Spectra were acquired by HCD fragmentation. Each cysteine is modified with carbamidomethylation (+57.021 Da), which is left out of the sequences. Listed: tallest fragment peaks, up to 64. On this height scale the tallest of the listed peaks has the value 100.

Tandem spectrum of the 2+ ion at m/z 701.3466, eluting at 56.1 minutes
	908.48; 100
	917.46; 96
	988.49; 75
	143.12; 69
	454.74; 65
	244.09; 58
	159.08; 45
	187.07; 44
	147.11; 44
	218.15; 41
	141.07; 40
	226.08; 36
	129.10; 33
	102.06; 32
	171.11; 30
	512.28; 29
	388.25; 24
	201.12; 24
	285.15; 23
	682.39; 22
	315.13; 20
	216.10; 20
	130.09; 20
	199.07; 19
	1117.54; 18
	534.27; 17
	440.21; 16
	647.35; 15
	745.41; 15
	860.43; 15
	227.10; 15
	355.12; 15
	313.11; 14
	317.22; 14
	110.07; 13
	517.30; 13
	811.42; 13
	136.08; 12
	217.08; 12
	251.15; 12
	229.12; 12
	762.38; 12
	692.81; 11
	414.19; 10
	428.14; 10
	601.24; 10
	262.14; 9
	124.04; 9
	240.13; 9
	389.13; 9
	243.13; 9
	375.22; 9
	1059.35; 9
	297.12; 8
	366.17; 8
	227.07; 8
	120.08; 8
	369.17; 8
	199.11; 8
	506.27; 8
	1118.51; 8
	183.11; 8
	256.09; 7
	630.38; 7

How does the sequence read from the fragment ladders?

The precursor's neutral mass is 1400.679 Da, given m/z 701.3466 and charge 2+.

The y ladder begins at 19.018 (water plus a proton) and is read from the C-terminus:
y1 147.11: +128.09 = K
y2 218.15: +71.04 = A
y3 317.22: +99.07 = V
y4 388.25: +71.03 = A
y5 517.30: +129.05 = E
y6 630.38: +113.08 = L/I
y7 745.41: +115.03 = D
y8 860.43: +115.02 = D
y9 917.46: +57.03 = G
y10 988.49: +71.03 = A
y11 1117.54: +129.05 = E
Interval from the last y ion to the full peptide (MH+): 284.15 = possibly F + H, or Q + R (order not shown)

The b series goes from the N-terminus, and its starting value is a proton (1.007):
b2 171.11: +170.10 = possibly A + V, or G + L/I (order not shown)
b3 285.15: +114.04 = N
b4 414.19: +129.04 = E

Sequence with mass gaps: <170.10>NEAGDDLEAVAK. Any L could be I.

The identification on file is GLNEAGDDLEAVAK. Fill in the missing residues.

Gap 170.10 -> GL (170.106)
Its calculated mass is 1400.678 Da, and the precursor gives 1400.679.

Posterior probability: 99%
Labelled peaks: y1+ at 147.11, y2+ at 218.15, y3+ at 317.22, y4+ at 388.25, y5+ at 517.30, y6+ at 630.38, y7+ at 745.41, y8+ at 860.43, y9+ at 917.46, y10+ at 988.49, y11+ at 1117.54, b2+ at 171.11, b3+ at 285.15, b4+ at 414.19, y1-H2O+ at 129.10, y1-NH3+ at 130.09, y2-NH3+ at 201.12, a2+ at 143.12, int(NEA-H2O) at 297.12, int(NEA) at 315.13, imm. E at 102.06
Looks chimeric with: GEGGSEDGSEDGLPEGIHLDK [z=3] - b2+ at 187.07, b3+ at 244.09, y2+ at 262.14, y3+ at 375.22, y4+ at 512.28, y6+ at 682.39, y8+ at 908.48